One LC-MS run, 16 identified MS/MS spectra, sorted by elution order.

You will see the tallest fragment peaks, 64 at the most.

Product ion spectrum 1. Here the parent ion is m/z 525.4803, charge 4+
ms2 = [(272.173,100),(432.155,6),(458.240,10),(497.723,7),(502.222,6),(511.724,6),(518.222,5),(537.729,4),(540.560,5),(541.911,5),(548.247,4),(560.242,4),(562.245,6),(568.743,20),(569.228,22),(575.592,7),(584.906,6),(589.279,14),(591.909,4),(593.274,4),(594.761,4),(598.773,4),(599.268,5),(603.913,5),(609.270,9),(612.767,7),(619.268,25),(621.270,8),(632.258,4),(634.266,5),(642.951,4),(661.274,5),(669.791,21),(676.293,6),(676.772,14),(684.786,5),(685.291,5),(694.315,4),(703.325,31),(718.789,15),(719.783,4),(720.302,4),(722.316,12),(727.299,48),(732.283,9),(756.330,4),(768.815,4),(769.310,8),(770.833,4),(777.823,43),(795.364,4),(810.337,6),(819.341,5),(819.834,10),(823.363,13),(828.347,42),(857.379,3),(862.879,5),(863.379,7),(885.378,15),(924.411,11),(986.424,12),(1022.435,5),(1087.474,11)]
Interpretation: GDTTTYDRGEYHNMADPR (very strong)
Modifications: none; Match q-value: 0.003
Annotation: 272.17 y2; 432.16 NMAD internal; 458.24 y4; 502.22 y8 2+; 541.91 y13 3+; 575.59 y14 3+; 589.28 y5; 609.27 y15 3+; 642.95 y16 3+; 703.33 y6; 722.32 y12-NH3 2+; 823.36 y7-NH3; 862.88 y14 2+; 863.38 y14 2+ 13C; 986.42 y8-NH3

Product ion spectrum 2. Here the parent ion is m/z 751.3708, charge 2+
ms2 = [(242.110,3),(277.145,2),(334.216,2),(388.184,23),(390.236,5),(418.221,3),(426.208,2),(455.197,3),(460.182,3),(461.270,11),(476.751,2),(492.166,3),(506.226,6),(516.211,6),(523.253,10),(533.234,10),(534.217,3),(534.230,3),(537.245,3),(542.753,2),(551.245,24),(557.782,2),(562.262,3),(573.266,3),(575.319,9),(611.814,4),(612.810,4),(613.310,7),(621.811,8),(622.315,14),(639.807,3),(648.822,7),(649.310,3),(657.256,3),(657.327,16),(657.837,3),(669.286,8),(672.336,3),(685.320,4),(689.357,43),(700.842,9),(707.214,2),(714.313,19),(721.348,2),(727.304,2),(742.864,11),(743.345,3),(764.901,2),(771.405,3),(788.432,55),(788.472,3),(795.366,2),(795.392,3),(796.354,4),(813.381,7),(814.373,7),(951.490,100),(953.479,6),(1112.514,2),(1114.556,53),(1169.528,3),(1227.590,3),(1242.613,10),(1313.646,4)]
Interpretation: TSAQYYVNNAGVSK (very strong)
Modifications: none; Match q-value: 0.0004
Annotation: 242.11 b3-H2O; 388.18 b4; 390.24 y4; 455.20 QYY internal; 461.27 y5; 523.25 a5; 533.23 b5-H2O; 534.22 b5-NH3; 551.25 b5; 557.78 y10 2+; 575.32 y6; 612.81 y11-H2O 2+; 621.81 y11 2+; 648.82 y12-NH3 2+; 657.33 y12 2+; 672.34 y7-NH3; 689.36 y7; 700.84 y13 2+; 714.31 b6; 742.86 p-NH3 2+; 771.41 y8-NH3; 788.43 y8; 795.37 b7-H2O; 796.35 b7-NH3; 813.38 b7; 951.49 y9; 1112.51 b10; 1114.56 y10; 1169.53 b11; 1242.61 y11; 1313.65 y12

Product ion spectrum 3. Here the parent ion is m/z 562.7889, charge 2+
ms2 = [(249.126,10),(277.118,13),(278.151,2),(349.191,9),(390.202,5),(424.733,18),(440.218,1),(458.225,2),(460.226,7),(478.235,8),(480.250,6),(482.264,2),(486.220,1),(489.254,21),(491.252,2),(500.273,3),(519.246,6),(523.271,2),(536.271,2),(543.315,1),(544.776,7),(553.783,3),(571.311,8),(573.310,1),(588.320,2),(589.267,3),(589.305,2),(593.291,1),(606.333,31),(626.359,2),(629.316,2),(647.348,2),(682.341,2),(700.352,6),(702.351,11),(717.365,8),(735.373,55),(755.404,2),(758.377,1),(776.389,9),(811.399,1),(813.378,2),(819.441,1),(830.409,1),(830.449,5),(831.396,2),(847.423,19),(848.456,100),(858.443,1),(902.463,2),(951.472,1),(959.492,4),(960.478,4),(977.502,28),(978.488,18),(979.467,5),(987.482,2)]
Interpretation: FELEKEAMK (very strong)
Modifications: none; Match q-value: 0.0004; Taxon: Pichia kudriavzevii
Annotation: 249.13 a2; 277.12 b2; 278.15 y2; 349.19 y3; 390.20 b3; 424.73 y7 2+; 458.23 EKEA internal; 460.23 y4-H2O; 478.24 y4; 480.25 y8-H2O 2+; 489.25 y8 2+; 491.25 a4; 500.27 ELEK internal; 519.25 b4; 553.78 p-H2O 2+; 588.32 y5-H2O; 589.31 y5-NH3; 606.33 y5; 647.35 b5; 717.37 y6-H2O; 735.37 y6; 758.38 b6-H2O; 776.39 b6; 830.45 y7-H2O; 847.42 b7; 848.46 y7; 959.49 y8-H2O; 960.48 y8-NH3; 977.50 y8

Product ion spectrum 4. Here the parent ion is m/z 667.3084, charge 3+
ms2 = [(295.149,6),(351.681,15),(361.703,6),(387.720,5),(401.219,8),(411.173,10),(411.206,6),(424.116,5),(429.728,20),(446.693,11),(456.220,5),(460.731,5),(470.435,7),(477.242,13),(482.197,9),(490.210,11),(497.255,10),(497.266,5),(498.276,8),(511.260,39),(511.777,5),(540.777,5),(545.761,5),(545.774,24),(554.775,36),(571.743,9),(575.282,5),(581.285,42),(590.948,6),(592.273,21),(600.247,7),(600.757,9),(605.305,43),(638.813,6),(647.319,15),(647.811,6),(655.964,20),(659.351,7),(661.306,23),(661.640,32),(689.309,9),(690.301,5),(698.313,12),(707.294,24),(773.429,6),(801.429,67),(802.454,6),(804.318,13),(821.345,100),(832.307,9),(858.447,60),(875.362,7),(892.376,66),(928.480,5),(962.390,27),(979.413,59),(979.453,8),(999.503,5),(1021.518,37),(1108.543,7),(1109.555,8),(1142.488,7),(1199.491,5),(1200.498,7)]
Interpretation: GYRDIPVGYSANDDSNTR (very strong)
Modifications: none; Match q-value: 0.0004
Annotation: 351.68 b6 2+; 401.22 b7 2+; 411.17 y7 2+; 429.73 b8 2+; 446.69 y8 2+; 477.24 y4; 490.21 y9 2+; 511.26 b9 2+; 545.77 b10-H2O 2+; 554.78 b10 2+; 571.74 y10 2+; 575.28 PVGYSA internal; 581.29 b11-H2O 2+; 592.27 y5; 600.25 y11 2+; 605.31 b5; 638.81 b12-NH3 2+; 647.32 b12 2+; 661.31 p-H2O 3+; 661.64 p-NH3 3+; 689.31 y13-H2O 2+; 698.31 y13 2+; 707.29 y6; 773.43 a7; 801.43 b7; 804.32 y7-NH3; 821.35 y7; 858.45 b8; 875.36 y8-NH3; 892.38 y8; 962.39 y9-NH3; 979.41 y9; 1021.52 b9; 1108.54 b10; 1109.56 b10 13C; 1142.49 y10; 1199.49 y11; 1200.50 y11 13C

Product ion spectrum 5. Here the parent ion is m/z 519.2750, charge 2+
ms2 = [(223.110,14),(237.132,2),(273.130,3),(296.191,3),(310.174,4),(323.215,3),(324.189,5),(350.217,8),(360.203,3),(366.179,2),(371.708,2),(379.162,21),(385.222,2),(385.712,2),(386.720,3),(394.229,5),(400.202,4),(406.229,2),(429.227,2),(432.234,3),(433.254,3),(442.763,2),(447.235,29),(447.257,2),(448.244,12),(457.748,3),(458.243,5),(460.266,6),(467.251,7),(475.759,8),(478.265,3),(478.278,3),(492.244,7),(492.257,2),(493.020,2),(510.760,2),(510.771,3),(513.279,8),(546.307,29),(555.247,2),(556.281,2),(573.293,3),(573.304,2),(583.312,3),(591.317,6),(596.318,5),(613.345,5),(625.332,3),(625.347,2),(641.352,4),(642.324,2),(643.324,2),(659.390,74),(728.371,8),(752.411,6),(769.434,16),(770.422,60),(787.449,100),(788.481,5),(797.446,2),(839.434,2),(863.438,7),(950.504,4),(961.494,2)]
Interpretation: SYQLVHYK (very strong)
Modifications: none; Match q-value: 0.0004; Taxon: Pichia kudriavzevii
Annotation: 223.11 a2; 310.17 y2; 350.22 LVH internal; 379.16 b3; 385.71 y6-NH3 2+; 394.23 y6 2+; 400.20 VHY internal; 429.23 y3-H2O; 447.24 y3; 467.25 y7-NH3 2+; 475.76 y7 2+; 478.28 QLVH internal; 492.24 b4; 510.76 p-NH3 2+; 546.31 y4; 573.30 b5-H2O; 591.32 b5; 659.39 y5; 728.37 b6; 770.42 y6-NH3; 787.45 y6; 950.50 y7

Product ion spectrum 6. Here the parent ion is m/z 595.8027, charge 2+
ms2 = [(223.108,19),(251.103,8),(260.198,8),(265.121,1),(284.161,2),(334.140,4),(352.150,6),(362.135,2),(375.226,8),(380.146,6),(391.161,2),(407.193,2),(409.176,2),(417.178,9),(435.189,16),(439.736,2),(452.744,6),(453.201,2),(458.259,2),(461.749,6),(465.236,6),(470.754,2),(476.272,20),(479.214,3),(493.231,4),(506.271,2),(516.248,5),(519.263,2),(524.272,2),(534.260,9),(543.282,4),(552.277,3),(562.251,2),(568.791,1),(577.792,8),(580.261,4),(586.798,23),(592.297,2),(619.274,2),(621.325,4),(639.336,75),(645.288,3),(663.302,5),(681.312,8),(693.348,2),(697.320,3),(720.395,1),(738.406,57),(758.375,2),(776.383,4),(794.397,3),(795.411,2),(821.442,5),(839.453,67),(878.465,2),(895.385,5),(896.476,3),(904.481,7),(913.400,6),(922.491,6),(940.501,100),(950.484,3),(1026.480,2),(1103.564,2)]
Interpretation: SYTTVYTDLK (very strong)
Modifications: none; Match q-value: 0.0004
Annotation: 223.11 a2; 251.10 b2; 260.20 y2; 265.12 YT internal; 334.14 b3-H2O; 352.15 b3; 362.14 YTD-H2O internal; 375.23 y3; 380.15 YTD internal; 435.19 b4-H2O; 453.20 b4; 458.26 y4-H2O; 461.75 y8-H2O 2+; 465.24 YTTV internal; 470.75 y8 2+; 476.27 y4; 479.21 VYTD internal; 493.23 YTDL internal; 534.26 b5-H2O; 543.28 y9-H2O 2+; 586.80 p-H2O 2+; 621.33 y5-H2O; 639.34 y5; 697.32 b6-H2O; 720.40 y6-H2O; 738.41 y6; 821.44 y7-H2O; 839.45 y7; 913.40 b8-H2O; 922.49 y8-H2O; 940.50 y8; 1026.48 b9-H2O; 1103.56 y9

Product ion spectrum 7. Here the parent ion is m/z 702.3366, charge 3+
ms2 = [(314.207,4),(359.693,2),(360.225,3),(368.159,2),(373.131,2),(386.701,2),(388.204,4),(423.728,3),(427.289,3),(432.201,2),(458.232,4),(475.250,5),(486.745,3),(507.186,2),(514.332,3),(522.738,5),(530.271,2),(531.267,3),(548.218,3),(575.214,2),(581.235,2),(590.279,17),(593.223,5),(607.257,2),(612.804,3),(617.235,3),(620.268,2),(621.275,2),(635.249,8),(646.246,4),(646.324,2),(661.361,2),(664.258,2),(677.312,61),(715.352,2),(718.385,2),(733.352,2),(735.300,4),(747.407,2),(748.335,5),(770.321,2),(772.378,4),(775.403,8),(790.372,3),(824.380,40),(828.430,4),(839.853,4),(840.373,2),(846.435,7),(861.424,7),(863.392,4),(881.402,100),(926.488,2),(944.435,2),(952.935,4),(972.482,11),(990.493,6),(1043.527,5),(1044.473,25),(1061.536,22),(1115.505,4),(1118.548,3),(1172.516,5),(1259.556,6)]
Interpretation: TVLLSM[+15.9949]GGASGAYGFSDDAAAK (very strong)
Modifications: oxidation on M6; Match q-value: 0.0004
Annotation: 314.21 b3; 360.23 y4; 368.16 YGF internal; 427.29 b4; 432.20 y9-H2O 2+; 458.23 y5-NH3; 475.25 y5; 514.33 b5; 522.74 y10 2+; 590.28 y6; 621.28 y13-H2O 2+; 661.36 b6; 677.31 y7; 718.39 b7; 747.41 a8; 775.40 b8; 824.38 y8; 828.43 b9-H2O; 839.85 y18 2+; 846.44 b9; 863.39 y9-H2O; 881.40 y9; 944.44 y20-NH3 2+; 952.94 y20 2+; 972.48 b11-H2O; 990.49 b11; 1043.53 b12-H2O; 1044.47 y10; 1061.54 b12; 1115.51 y11; 1172.52 y12; 1259.56 y13

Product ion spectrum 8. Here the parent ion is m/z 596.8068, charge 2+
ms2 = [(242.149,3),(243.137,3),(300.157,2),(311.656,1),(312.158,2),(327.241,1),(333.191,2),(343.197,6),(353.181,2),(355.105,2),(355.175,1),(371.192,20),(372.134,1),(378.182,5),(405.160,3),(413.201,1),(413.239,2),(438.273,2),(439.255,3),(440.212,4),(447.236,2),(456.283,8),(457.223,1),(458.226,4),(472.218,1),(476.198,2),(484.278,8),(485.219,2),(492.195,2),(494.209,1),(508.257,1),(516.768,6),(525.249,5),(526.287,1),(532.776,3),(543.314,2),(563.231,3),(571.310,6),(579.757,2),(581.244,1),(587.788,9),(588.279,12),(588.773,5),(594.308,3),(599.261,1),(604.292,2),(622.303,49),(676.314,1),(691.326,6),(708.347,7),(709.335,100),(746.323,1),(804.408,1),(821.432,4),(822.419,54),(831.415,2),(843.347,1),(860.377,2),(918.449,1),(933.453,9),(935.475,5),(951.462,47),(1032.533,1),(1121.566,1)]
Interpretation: AGIEISPFC[+57.0215]AK (very strong)
Modifications: carbamidomethylation on C9; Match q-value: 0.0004
Annotation: 242.15 b3; 300.16 GIE internal; 311.66 y5 2+; 343.20 a4; 353.18 b4-H2O; 355.18 y6 2+; 371.19 b4; 378.18 y3; 405.16 PFC[+57.0215] internal; 413.24 GIEI internal; 456.28 a5; 476.20 PFC[+57.0215]A internal; 484.28 b5; 492.20 SPFC[+57.0215] internal; 525.25 y4; 532.78 y9 2+; 543.31 a6; 571.31 b6; 622.30 y5; 691.33 y6-H2O; 709.34 y6; 804.41 y7-H2O; 822.42 y7; 933.45 y8-H2O; 951.46 y8; 1121.57 y10
Further peaks fit a co-eluting peptide: C[+57.0215]PNLNFNWK (2+, m/z 596.78): 333.19 y2; 372.13 b3; 447.24 y3; 485.22 b4; 594.31 y4; 599.26 b5; 708.35 y5; 821.43 y6; 860.38 b7; 935.48 y7; 1032.53 y8

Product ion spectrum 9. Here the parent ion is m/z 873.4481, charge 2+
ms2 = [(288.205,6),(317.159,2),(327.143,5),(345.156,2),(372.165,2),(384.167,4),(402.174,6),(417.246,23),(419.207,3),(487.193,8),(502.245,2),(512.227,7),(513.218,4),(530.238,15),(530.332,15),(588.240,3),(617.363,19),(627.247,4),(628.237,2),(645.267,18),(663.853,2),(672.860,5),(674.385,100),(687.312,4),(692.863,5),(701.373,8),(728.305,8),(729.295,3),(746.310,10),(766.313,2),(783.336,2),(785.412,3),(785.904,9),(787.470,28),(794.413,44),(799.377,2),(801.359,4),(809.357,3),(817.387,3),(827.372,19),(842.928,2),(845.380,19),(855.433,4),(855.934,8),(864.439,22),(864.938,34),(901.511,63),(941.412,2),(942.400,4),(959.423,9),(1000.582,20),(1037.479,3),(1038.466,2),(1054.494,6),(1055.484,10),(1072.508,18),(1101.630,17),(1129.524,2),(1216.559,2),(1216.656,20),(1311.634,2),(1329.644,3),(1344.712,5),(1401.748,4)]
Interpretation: GTWGQDTVNIGSIEIR (very strong)
Modifications: none; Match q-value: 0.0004
Annotation: 288.21 y2; 317.16 a3; 327.14 b3-H2O; 345.16 b3; 372.17 WGQ internal; 384.17 b4-H2O; 402.17 b4; 417.25 y3; 487.19 WGQD internal; 502.25 a5; 512.23 b5-H2O; 530.24 b5; 530.33 y4; 617.36 y5; 627.25 b6-H2O; 628.24 b6-NH3; 645.27 b6; 663.85 y12-H2O 2+; 672.86 y12 2+; 674.39 y6; 692.86 y13-NH3 2+; 701.37 y13 2+; 728.31 b7-H2O; 746.31 b7; 785.41 y14-H2O 2+; 785.90 y14-NH3 2+; 787.47 y7; 794.41 y14 2+; 817.39 a8; 827.37 b8-H2O; 845.38 b8; 864.44 p-H2O 2+; 864.94 p-NH3 2+; 901.51 y8; 941.41 b9-H2O; 942.40 b9-NH3; 959.42 b9; 1000.58 y9; 1054.49 b10-H2O; 1055.48 b10-NH3; 1072.51 b10; 1101.63 y10; 1129.52 b11; 1216.56 b12; 1216.66 y11; 1311.63 b13-H2O; 1329.64 b13; 1344.71 y12; 1401.75 y13

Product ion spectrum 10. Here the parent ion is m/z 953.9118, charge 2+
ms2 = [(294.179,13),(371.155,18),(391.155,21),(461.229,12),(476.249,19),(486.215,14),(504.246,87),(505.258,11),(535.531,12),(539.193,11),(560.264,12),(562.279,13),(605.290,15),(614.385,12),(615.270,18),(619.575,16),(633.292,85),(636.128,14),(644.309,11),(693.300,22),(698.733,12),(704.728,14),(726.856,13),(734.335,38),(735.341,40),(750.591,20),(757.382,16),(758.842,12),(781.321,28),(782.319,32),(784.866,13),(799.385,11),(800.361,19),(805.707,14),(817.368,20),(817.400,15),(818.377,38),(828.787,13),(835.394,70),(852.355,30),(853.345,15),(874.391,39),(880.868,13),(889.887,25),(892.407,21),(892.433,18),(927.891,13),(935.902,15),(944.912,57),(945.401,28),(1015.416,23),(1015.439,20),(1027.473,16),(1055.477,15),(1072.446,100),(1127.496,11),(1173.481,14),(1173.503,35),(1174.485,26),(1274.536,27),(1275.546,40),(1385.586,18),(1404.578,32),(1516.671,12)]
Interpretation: GAFDLETTGYADC[+57.0215]DPFK (very strong)
Modifications: carbamidomethylation on C13; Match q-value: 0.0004; Taxon: Pichia kudriavzevii
Annotation: 294.18 y2; 391.16 b4; 476.25 a5; 504.25 b5; 605.29 a6; 615.27 b6-H2O; 633.29 b6; 693.30 y12-H2O 2+; 734.34 b7; 758.84 y13 2+; 781.32 y6; 817.37 b8-H2O; 835.39 b8; 852.36 y7; 874.39 b9-H2O; 880.87 y15-H2O 2+; 889.89 y15 2+; 892.41 b9; 944.91 p-H2O 2+; 945.40 p-NH3 2+; 1015.42 y8; 1027.47 a10; 1055.48 b10; 1072.45 y9; 1173.48 y10; 1274.54 y11; 1275.55 y11 13C; 1385.59 y12-H2O; 1516.67 y13

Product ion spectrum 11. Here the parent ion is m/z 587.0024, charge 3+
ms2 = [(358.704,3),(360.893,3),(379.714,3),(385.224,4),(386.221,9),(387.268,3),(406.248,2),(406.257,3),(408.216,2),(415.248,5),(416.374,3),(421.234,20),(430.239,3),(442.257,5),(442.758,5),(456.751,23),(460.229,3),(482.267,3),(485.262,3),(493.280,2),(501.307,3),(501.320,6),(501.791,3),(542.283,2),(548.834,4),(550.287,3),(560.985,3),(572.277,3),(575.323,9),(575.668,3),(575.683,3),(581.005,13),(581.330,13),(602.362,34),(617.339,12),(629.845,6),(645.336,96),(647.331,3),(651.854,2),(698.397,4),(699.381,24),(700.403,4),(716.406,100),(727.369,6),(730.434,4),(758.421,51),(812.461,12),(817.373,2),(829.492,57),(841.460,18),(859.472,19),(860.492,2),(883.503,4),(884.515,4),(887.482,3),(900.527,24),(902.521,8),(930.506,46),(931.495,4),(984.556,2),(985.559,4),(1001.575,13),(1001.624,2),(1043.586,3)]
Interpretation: RDLPYLTALNTNVLR (very strong)
Modifications: none; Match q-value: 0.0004
Annotation: 358.70 y6 2+; 379.71 b6 2+; 385.22 b3; 387.27 y3; 406.25 y7-H2O 2+; 415.25 y7 2+; 421.23 b7-H2O 2+; 430.24 b7 2+; 442.26 y8-NH3 2+; 442.76 y8-NH3 2+ 13C; 456.75 b8-H2O 2+; 482.27 b4; 501.32 y4; 548.83 y10-H2O 2+; 581.01 p-H2O 3+; 581.33 p-NH3 3+; 602.36 y5; 617.34 a5; 629.85 b11 2+; 645.34 b5; 698.40 y6-H2O; 699.38 y6-NH3; 716.41 y6; 758.42 b6; 812.46 y7-NH3; 829.49 y7; 841.46 b7-H2O; 859.47 b7; 883.50 y8-NH3; 884.52 y8-NH3 13C; 900.53 y8; 930.51 b8; 984.56 y9-NH3; 1001.58 y9; 1043.59 b9

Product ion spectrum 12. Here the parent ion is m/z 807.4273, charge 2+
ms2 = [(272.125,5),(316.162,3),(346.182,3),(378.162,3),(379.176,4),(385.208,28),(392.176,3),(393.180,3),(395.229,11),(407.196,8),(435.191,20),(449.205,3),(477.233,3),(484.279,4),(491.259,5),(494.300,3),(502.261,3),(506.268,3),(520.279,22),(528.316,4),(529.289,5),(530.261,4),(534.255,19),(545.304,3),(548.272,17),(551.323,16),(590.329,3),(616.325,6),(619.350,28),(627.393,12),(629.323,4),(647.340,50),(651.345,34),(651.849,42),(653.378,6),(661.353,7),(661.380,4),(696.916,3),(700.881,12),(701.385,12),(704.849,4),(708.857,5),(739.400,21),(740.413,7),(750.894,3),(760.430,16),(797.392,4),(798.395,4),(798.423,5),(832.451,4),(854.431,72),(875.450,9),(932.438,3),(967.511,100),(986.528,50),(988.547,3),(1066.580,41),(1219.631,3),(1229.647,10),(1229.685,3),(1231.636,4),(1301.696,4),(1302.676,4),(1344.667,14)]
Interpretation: IGVDYVIDSTGVFTK (very strong)
Modifications: none; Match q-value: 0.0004
Annotation: 272.13 GVD internal; 385.21 b4; 395.23 y3; 435.19 GVDY internal; 477.23 VDYV internal; 494.30 y4; 520.28 a5; 530.26 b5-H2O; 548.27 b5; 551.32 y5; 619.35 a6; 629.32 b6-H2O; 647.34 b6; 739.40 y7; 750.89 y14 2+; 760.43 b7; 798.42 p-H2O 2+; 854.43 y8; 875.45 b8; 967.51 y9; 1066.58 y10; 1219.63 b12; 1229.65 y11; 1344.67 y12

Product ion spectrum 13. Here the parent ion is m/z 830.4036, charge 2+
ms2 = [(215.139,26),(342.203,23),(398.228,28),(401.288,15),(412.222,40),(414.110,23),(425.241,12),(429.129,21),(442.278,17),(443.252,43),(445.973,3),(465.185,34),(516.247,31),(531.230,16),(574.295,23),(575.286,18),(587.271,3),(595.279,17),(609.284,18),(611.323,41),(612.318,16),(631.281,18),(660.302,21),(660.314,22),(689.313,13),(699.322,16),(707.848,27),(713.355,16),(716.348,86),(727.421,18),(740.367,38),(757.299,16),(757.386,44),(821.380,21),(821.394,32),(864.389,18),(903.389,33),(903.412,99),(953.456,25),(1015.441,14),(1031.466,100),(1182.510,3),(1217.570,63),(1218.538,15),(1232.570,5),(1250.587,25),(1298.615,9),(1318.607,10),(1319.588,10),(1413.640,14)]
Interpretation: DILTWQDVDYYTK (very strong)
Modifications: none; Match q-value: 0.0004
Annotation: 215.14 LT internal; 342.20 b3; 425.24 b4-H2O; 443.25 b4; 516.25 y8 2+; 574.30 y4; 609.28 y9 2+; 611.32 b5-H2O; 689.31 y5; 716.35 y11 2+; 740.37 b6-NH3; 757.39 b6; 821.39 p-H2O 2+; 903.41 y7; 953.46 b8-H2O; 1031.47 y8; 1217.57 y9; 1232.57 b10-NH3; 1318.61 y10

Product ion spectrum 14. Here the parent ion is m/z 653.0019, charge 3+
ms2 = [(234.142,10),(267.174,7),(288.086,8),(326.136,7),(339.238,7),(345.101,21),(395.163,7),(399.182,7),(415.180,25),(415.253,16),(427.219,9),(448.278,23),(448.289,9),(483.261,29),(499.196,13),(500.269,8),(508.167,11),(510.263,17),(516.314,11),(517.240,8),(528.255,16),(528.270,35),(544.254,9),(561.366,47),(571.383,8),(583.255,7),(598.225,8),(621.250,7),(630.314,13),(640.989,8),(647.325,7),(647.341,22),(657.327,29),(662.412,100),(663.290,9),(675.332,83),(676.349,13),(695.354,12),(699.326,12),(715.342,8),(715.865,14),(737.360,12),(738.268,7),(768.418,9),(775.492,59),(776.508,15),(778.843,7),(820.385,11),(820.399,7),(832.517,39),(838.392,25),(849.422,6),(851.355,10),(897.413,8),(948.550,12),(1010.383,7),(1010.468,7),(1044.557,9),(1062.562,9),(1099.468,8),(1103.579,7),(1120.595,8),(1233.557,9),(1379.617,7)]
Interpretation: TPSEIFYGDDGLTLTLSK (very strong)
Modifications: none; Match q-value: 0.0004
Annotation: 234.14 y2; 345.10 GDDG internal; 415.18 b4; 415.25 LTLS internal; 427.22 PSEI internal; 448.28 y4; 500.27 a5; 510.26 b5-H2O; 528.27 b5; 561.37 y5; 647.33 p-NH3 3+; 647.34 a6; 657.33 b6-H2O; 662.41 y6; 675.33 b6; 775.49 y7; 820.39 b7-H2O; 832.52 y8; 838.39 b7; 1044.56 y10-H2O; 1062.56 y10

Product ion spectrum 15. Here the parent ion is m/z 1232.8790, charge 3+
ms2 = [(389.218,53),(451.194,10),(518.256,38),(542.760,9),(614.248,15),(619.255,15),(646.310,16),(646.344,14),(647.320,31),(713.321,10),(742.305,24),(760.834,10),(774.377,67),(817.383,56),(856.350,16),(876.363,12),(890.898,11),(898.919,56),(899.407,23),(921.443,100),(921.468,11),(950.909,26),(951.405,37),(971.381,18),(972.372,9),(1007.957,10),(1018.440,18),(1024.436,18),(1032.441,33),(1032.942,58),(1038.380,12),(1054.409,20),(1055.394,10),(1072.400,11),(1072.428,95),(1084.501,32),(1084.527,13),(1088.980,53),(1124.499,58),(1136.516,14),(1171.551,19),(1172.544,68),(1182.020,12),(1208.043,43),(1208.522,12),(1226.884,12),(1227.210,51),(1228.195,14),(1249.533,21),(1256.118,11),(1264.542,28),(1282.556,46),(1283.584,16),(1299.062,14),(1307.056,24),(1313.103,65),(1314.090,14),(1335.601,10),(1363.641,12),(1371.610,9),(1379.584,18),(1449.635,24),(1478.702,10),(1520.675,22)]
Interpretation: YDATYQNDTPIGSC[+57.0215]SNLYLADYSYFQQEDVR (very strong)
Modifications: carbamidomethylation on C14; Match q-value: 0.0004
Annotation: 389.22 y3; 518.26 y4; 542.76 y8 2+; 614.25 b5; 646.31 y5; 742.31 b6; 760.83 y12 2+; 774.38 y6; 817.38 y13 2+; 856.35 b7; 898.92 y14 2+; 921.44 y7; 971.38 b8; 1054.41 b9-H2O; 1055.39 b9-NH3; 1072.43 b9; 1084.50 y8; 1171.55 y9; 1208.04 y20 2+; 1226.88 p-H2O 3+; 1227.21 p-NH3 3+; 1264.54 b11-H2O; 1282.56 b11; 1313.10 y22 2+; 1363.64 y23 2+; 1449.64 y11; 1520.68 y12

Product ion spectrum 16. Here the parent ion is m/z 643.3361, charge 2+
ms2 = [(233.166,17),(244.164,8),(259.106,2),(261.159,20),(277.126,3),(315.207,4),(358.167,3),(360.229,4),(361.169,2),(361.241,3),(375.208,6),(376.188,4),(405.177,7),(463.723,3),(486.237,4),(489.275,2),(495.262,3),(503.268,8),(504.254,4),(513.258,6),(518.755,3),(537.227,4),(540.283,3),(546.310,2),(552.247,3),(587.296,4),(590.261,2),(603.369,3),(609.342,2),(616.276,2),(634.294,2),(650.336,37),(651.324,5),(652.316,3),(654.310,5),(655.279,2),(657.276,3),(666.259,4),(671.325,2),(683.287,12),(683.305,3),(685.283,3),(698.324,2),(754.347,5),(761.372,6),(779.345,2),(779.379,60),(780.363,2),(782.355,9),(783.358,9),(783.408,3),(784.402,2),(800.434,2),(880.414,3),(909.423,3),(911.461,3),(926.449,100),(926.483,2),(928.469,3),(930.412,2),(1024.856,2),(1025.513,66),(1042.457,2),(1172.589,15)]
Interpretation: IFVFEFQMPK (very strong)
Modifications: none; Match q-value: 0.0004
Annotation: 233.17 a2; 244.16 y2; 261.16 b2; 360.23 b3; 375.21 y3; 376.19 VFE internal; 405.18 EFQ internal; 463.72 y7 2+; 486.24 y4-NH3; 503.27 y4; 504.25 y8-H2O 2+; 513.26 y8 2+; 552.25 FEFQ internal; 650.34 y5; 761.37 y6-H2O; 779.38 y6; 783.41 b6; 909.42 y7-NH3; 911.46 b7; 926.45 y7; 1025.51 y8; 1172.59 y9

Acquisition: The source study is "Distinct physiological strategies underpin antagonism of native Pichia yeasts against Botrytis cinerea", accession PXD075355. Species listed for the study: Pichia kudriavzevii and Pichia kluyveri. Tryptic peptides (200 ng) separated on nanoElute C18 column with 20-min gradient; timsTOF Pro 2, DDA-PASEF, m/z 100–1700, label-free; identification with PEAKS. Protease used: trypsin. Data were collected on timsTOF Pro.